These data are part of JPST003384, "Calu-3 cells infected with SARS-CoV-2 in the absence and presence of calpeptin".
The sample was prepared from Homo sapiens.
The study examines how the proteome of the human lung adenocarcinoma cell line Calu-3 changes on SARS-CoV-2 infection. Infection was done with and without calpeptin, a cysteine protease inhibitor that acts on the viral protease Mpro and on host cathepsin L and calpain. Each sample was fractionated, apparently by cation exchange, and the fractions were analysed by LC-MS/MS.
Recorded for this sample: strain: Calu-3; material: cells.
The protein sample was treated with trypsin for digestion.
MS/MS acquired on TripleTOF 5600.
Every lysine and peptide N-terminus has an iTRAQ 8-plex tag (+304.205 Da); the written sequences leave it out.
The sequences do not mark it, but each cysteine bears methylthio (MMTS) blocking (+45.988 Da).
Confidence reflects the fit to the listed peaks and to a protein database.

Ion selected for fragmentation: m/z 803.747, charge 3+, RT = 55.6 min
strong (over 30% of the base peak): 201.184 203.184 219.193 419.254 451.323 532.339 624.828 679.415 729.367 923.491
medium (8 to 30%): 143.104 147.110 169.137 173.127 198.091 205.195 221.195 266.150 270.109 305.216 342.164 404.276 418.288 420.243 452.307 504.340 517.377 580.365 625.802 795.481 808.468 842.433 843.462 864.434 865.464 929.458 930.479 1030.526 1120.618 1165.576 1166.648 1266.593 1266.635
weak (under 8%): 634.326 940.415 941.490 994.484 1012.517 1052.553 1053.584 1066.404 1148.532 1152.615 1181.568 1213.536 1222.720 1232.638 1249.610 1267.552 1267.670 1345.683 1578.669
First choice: NLFEDQNTLTSICEK
Est. probability: 99%
Formula: C89[13C]14H169N25[15N]2O34S2 | Calculated monoisotopic mass: 2408.2177 Da | Share of listed intensity explained: 49% | Cleavages seen: 13 of 14 | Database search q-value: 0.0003 | Source protein: Exportin-2 (CSE1L, P55060) | Neutral mass: 2408.219 Da
Identified fragments: 305.216 tag ion | 419.254 b1 | 451.323 y1 | 504.340 a2 | 532.339 b2 | 580.365 y2 | 679.415 b3 | 729.367 y3 | 808.468 b4 | 842.433 y4 | 923.491 b5 | 929.458 y5 | 1012.517 y6-H2O | 1030.526 y6 | 1148.532 b7-NH3 | 1165.576 b7 | 1249.610 b8-NH3 | 1266.635 b8